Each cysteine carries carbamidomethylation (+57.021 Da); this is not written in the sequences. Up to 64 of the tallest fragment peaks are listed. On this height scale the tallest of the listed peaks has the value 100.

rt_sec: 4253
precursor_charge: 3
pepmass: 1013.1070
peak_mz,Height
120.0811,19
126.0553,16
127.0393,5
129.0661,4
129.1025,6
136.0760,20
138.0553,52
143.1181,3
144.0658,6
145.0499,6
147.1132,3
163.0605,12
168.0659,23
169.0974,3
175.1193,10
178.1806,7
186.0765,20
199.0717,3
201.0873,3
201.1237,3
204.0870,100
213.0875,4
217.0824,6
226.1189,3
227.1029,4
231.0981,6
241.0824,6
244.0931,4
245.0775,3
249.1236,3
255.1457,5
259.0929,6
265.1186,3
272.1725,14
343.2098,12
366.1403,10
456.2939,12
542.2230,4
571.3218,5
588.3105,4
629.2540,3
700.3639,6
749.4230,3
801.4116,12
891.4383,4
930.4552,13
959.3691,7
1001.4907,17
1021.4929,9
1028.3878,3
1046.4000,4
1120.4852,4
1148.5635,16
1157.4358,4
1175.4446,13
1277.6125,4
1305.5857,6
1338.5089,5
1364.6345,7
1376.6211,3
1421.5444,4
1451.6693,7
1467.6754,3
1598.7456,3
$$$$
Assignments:
| m/z | ion |
|---|---|
| 175.12 | y1 |
| 272.17 | y2 |
| 343.21 | y3 |
| 456.29 | y4 |
| 571.32 | y5 |
| 700.36 | y6 |
| 801.41 | y7 |
| 930.46 | y8 |
| 1001.49 | y9 |
| 1148.56 | y10 |
| 1277.61 | y11 |
| 1364.63 | y12 |
| 1451.67 | y13 |
| 1598.75 | y14 |
| 217.08 | b2 |
| 542.22 | b5 |
| 629.25 | b6 |
| 959.37 | b9 |
| 1046.40 | b10 |
| 1175.44 | b11 |
| 1338.51 | b12 |
| 255.15 | y2-NH3 |
| 199.07 | b2-H2O |
| 1028.39 | b10-H2O |
| 1157.44 | b11-H2O |
| 1421.54 | b13-H2O |
| 120.08 | imm F |
| 136.08 | imm Y |
Sequence: TDSTHSSNESEYTFSSEFAETEDIAPR (almost certain)
Theoretical neutral mass: 3036.2745 Da; Precursor error: +8.1 ppm; Measured neutral mass: 3036.299 Da

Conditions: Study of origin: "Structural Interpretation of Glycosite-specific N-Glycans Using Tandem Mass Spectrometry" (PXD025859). The sample: organism: Mus musculus; material: brain; treatment: sialidase. The enzyme used for digestion was trypsin. Spectra from Orbitrap Fusion Lumos, fragmentation method HCD.